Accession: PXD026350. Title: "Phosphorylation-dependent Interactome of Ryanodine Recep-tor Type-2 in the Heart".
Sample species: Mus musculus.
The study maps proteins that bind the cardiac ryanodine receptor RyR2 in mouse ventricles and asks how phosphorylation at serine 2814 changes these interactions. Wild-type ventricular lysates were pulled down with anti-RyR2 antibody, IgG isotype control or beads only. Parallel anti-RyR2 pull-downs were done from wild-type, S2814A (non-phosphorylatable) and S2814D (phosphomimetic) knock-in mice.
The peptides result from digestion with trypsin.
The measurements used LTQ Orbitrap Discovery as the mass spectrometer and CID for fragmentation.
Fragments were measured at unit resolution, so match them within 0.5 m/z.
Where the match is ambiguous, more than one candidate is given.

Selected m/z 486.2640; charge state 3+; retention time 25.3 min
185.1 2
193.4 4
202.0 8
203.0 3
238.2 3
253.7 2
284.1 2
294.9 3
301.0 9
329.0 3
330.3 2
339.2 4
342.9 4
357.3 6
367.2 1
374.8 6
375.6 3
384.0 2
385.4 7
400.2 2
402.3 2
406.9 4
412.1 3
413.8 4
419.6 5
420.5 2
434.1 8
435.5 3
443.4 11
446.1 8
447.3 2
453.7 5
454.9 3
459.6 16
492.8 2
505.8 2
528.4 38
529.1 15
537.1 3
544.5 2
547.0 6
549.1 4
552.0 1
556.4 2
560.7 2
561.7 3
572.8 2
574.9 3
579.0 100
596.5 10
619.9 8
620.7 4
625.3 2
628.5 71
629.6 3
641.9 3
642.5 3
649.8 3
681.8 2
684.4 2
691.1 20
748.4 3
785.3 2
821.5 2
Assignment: SNVTAVHKANIM(+15.99)R
Assignment confidence: near certain, 99%
Alternatives: nothing close
Mods: oxidation on M12; Calculated mass: 1455.7616 Da; Explained intensity: 57%; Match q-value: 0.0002; Species: Mus musculus; Observed mass: 1455.770 Da; Residues whose order the peaks leave open: S1-N2, K8-A9, N10-R13
Annotated peaks: 202.0 b(2) | 301.0 b(3) | 374.8 y(6)^2 | 443.4 y(7)^2 | 492.8 y(8)^2 | 528.4 y(9)^2 | 549.1 y(4) | 579.0 y(10)^2 | 628.5 y(11)^2 | 691.1 b(7)-H2O